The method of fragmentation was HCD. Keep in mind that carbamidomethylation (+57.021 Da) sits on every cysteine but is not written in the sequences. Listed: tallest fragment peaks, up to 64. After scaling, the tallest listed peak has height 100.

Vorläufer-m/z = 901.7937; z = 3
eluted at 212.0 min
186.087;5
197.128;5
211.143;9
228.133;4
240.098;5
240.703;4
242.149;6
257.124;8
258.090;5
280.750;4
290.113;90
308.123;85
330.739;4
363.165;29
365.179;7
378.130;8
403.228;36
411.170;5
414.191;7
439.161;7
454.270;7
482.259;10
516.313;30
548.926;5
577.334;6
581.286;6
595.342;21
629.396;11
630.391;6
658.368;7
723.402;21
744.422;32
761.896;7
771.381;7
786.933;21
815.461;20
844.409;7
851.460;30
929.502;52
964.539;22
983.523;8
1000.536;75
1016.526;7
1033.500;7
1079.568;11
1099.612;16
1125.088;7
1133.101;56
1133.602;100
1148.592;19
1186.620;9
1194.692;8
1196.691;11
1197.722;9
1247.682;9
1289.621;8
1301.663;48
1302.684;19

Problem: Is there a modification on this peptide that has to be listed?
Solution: No.

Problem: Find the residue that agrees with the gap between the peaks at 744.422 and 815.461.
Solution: Difference 71.039, in line with alanine (A) (residue mass 71.037).

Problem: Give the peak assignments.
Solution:
* 403.228 = y4
* 516.313 = y5
* 629.396 = y6
* 744.422 = y7
* 815.461 = y8
* 929.502 = y9
* 1000.536 = y10
* 1099.612 = y11
* 1301.663 = y13
* 1133.101 = y22^2
* 308.123 = b3
* 439.161 = b4
* 1033.500 = b10
* 1289.621 = b12
* 983.523 = y10-NH3
* 290.113 = b3-H2O
* 411.170 = a4
* 186.087 = AN internal
* 228.133 = IN internal
* 242.149 = LQ internal
* 257.124 = QQ internal
* 482.259 = PPSTV internal
* 595.342 = PPSTVL internal
* 1133.602 = y22^2+i

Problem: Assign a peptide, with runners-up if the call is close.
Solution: GSYMPPSTVLQQIDSVANADIINAAK [confident]

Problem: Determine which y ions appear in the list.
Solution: y4, y5, y6, y7, y8, y9, y10, y11, y13 and y22.